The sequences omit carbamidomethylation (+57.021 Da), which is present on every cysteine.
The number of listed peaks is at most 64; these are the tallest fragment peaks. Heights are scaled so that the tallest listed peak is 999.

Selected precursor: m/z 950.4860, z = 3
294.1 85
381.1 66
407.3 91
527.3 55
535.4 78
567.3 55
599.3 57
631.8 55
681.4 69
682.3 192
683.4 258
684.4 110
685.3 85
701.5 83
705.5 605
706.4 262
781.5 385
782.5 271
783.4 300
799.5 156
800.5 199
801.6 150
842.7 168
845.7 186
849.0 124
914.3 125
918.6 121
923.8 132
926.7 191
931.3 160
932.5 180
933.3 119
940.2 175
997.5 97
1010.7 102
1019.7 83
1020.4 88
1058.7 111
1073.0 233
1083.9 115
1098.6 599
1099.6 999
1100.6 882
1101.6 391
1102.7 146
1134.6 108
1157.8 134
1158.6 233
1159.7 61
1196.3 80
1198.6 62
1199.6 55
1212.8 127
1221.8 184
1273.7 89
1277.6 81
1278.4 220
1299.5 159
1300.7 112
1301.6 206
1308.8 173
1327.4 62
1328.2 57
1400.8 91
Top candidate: GHVLQFEWHQNSLLTN[Deamidated]THPNFLSK at M+1
Reliability: 0.40
Also possible: GHVLQFEWHQN[Deamidated]SLLTNTHPNFLSK at M+1 (0.25); GHVLQFEWHQNSLLTNTHPNFLSK at M+2 (0.15)
From protein: Transcription regulatory protein SNF2 (SNF2, P22082) | Location: 547-570 | Protein's organism: Saccharomyces cerevisiae
Annotated peaks for the first candidate: 294.1 b3 | 407.3 b4 | 535.4 b5 | 631.8 b10 2+ | 682.3 b6 | 705.5 y6 | 706.4 y6 isotope | 783.4 a7 | 842.7 y7 | 845.7 b14 2+ | 926.7 y16 2+ | 931.3 y23 3+ | 997.5 b8 | 1010.7 y17-H2O 2+ | 1019.7 y17 2+ | 1058.7 y9 | 1073.0 b18 2+ | 1083.9 y18 2+ | 1134.6 b9 | 1157.8 y19 2+ | 1212.8 y20-H2O 2+ | 1221.8 y20 2+ | 1278.4 y21 2+

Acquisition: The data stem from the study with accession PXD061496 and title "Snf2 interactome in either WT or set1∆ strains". Origin (species): Saccharomyces cerevisiae. Sample details: material: Snf2-GFP affinity purification; extract: GFP nanobody pull-down, in-gel trypsin digest. Protease used: trypsin. Spectrometer: Orbitrap Fusion. MS2 resolution: low (0.5 m/z tolerance).